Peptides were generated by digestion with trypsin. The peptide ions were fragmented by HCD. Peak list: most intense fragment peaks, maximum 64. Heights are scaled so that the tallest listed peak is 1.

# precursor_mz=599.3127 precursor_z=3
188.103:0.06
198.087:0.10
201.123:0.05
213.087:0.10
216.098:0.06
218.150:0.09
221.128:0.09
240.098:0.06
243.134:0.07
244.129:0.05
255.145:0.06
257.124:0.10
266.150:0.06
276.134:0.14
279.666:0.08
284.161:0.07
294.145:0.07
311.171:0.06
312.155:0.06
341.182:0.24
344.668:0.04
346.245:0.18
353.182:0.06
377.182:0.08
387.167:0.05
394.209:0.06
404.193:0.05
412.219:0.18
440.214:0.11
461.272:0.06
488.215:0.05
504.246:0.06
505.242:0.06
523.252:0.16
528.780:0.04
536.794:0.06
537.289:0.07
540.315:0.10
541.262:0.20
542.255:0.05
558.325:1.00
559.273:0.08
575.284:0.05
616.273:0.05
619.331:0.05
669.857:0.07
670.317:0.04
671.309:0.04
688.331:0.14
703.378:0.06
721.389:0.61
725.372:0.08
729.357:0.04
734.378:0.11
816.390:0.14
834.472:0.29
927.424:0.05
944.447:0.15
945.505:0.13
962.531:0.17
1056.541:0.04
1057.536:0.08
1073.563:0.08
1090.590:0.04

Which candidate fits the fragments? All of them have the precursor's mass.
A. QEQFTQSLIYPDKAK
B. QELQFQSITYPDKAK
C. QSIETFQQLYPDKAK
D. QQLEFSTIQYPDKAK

Select C (QSIETFQQLYPDKAK). Looking at matched b and y ions, we get 7 for A, 6 for B, 14 for C and 8 for D.

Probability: 99%
Ions assigned: 188.103 is a2 | 198.087 is b2-18 | 201.123 is y2-17 | 213.087 is int(PD) | 216.098 is b2 | 218.150 is y2 | 243.134 is int(IE) | 244.129 is int(DK) | 257.124 is int(QQ) | 276.134 is int(FQ) | 279.666 is y5(2+) | 311.171 is b3-18 | 312.155 is b3-17 | 341.182 is int(PDK) | 346.245 is y3 | 377.182 is int(TFQ) | 404.193 is int(FQQ) | 412.219 is int(PDKA) | 440.214 is b4-18 | 461.272 is y4 | 504.246 is int(YPDK) | 505.242 is int(TFQQ) | 536.794 is y9-18(2+) | 537.289 is y9-17(2+) | 540.315 is y5-18 | 541.262 is b5-18 | 558.325 is y5 | 559.273 is b5 | 619.331 is y10(2+) | 669.857 is y11(2+) | 688.331 is b6-18 | 703.378 is y6-18 | 721.389 is y6 | 725.372 is y12-18(2+) | 734.378 is y12(2+) | 816.390 is b7-18 | 834.472 is y7 | 944.447 is b8-18 | 945.505 is y8-17 | 962.531 is y8 | 1057.536 is b9-18 | 1073.563 is y9-17 | 1090.590 is y9